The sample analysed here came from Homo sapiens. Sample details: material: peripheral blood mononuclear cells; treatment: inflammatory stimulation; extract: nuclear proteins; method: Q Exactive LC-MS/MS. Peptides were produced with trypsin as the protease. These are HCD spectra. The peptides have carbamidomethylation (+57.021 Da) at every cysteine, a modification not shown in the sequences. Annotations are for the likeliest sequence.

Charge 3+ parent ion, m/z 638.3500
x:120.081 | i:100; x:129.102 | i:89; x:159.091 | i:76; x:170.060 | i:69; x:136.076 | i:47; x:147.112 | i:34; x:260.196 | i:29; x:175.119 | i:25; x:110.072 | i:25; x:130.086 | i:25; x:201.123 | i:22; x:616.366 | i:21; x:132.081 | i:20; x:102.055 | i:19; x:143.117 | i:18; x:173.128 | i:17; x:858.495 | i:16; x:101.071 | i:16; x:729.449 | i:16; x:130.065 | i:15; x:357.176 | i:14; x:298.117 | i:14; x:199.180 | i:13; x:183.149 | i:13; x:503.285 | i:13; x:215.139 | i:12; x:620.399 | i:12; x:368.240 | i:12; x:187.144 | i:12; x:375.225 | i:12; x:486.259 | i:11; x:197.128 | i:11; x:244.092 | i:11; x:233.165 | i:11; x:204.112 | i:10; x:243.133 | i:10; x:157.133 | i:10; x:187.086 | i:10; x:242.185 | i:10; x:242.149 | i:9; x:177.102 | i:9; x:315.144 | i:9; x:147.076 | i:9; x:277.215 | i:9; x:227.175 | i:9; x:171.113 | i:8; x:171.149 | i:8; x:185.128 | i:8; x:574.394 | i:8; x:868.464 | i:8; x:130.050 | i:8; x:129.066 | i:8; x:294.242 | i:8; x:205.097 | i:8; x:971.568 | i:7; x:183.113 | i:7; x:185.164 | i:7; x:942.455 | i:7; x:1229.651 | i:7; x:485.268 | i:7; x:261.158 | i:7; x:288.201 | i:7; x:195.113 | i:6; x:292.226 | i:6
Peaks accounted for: [(147.112, "y1 +K"), (260.196, "y2 +L"), (375.225, "y3 +D"), (503.285, "y4 +Q"), (616.366, "y5 +L"), (729.449, "y6 +L"), (858.495, "y7 +E"), (971.568, "y8 +I"), (1229.651, "y10 +EE"), (315.144, "b2 +WQ"), (942.455, "b7"), (129.102, "y1-H2O"), (130.086, "y1-NH3"), (242.185, "y2-H2O"), (485.268, "y4-H2O"), (486.259, "y4-NH3"), (298.117, "b2-NH3"), (357.176, "internal LQD"), (101.071, "Imm-Q"), (102.055, "Imm-E"), (159.091, "Imm-W")]
Best hit: WQQLKEEIELLQDLK
Chance of being right: 99%
Error: -1.3 ppm
Matched intensity: 40%
From protein: PHD finger protein 11 (PHF11, Q9UIL8)
Observed mass: 1912.028 Da
Residues the ladder does not order: W1-Q2, Q3-K5